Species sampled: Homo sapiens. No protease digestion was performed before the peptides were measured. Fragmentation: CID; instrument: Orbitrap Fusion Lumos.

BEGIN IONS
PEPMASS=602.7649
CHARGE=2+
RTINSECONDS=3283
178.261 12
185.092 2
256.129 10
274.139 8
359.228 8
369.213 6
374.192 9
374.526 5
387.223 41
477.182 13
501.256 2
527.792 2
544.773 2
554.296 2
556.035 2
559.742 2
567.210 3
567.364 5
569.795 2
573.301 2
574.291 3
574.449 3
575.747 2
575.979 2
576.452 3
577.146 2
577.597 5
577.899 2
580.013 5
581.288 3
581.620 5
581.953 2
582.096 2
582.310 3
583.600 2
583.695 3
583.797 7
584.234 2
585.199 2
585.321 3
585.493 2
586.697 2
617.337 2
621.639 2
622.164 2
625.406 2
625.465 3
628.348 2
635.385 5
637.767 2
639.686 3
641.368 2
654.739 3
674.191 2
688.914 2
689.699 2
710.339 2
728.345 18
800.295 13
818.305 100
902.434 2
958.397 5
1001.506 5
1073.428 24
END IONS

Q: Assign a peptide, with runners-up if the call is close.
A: TTALPDEDDDL, probability 0.99

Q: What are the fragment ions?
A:
477.182: y4
818.305: y7
274.139: b3
387.223: b4
728.345: b7
958.397: b9
1073.428: b10
800.295: y7-H2O
185.092: b2-H2O
256.129: b3-H2O
369.213: b4-H2O
581.288: b6-H2O
710.339: b7-H2O
359.228: a4

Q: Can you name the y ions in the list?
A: y4 and y7.

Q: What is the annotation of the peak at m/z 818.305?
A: Identity of m/z 818.305: y7 - the last 7 residues (PDEDDDL), charge 1+.

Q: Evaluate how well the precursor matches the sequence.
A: The calculated m/z equals 602.7644; accordingly, the error equals +0.8 ppm.